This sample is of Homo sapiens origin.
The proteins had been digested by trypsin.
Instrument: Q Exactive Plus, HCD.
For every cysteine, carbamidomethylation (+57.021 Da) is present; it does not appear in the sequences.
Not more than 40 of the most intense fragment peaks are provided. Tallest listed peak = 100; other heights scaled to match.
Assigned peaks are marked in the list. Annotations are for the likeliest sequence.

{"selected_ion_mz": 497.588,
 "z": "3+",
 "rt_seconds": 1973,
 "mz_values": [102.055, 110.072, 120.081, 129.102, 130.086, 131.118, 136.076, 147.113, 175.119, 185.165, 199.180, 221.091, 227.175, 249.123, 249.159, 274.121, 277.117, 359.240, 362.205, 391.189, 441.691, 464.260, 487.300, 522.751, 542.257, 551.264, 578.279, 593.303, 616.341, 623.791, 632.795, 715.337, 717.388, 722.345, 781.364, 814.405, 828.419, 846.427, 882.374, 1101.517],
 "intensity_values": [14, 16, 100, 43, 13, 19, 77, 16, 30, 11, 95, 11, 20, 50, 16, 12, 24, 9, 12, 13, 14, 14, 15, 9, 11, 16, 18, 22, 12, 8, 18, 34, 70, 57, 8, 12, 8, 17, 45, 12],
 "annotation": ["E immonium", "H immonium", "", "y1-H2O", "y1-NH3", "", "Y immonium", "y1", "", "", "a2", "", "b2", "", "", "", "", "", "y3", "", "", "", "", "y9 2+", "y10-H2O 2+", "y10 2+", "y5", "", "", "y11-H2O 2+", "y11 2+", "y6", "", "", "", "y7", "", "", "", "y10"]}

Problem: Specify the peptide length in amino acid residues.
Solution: Residue count: 13.

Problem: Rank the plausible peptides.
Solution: {"LLYGTEVHTDTNK": "near certain"}

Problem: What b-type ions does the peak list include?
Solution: b2.

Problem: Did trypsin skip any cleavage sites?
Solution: None were missed.

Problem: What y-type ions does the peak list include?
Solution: y1, y3, y5, y6, y7, y9, y10 and y11.